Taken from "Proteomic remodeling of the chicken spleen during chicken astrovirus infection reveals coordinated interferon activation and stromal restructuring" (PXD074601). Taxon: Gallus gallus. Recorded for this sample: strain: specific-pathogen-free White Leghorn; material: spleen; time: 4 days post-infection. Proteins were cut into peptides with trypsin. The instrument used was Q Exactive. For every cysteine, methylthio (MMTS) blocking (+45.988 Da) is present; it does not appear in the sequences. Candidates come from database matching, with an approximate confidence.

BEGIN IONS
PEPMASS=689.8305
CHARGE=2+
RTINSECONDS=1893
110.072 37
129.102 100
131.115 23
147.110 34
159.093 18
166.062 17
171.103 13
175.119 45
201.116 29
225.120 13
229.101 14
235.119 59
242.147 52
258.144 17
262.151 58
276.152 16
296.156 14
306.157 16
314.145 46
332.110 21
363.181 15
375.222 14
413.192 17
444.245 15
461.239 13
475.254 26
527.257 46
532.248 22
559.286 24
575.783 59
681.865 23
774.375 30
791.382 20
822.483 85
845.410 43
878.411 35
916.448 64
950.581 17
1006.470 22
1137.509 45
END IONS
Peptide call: IQMQSGTAYSHR, 90%; PMPHAAGGSPVDSR, 5%
Another sequence also explains some of the peaks.
PTMs: none
Elemental formula: C57H91N19O19S
Calculated monoisotopic mass: 1377.6459 Da
Explained intensity: 21%
Bonds covered: 5 of 11
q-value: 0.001
Protein's organism: Gallus gallus
Precursor neutral mass: 1377.646 Da
Stretches of unproven order: I1-Q2, G6-H11
Fragment assignments for the leading candidate: imm(H) at 110.072 | y1+ at 175.119 | b2-NH3+ at 225.120 | b2+ at 242.147 | y7+ at 791.382 | y8+ at 878.411 | y9+ at 1006.470 | y10+ at 1137.509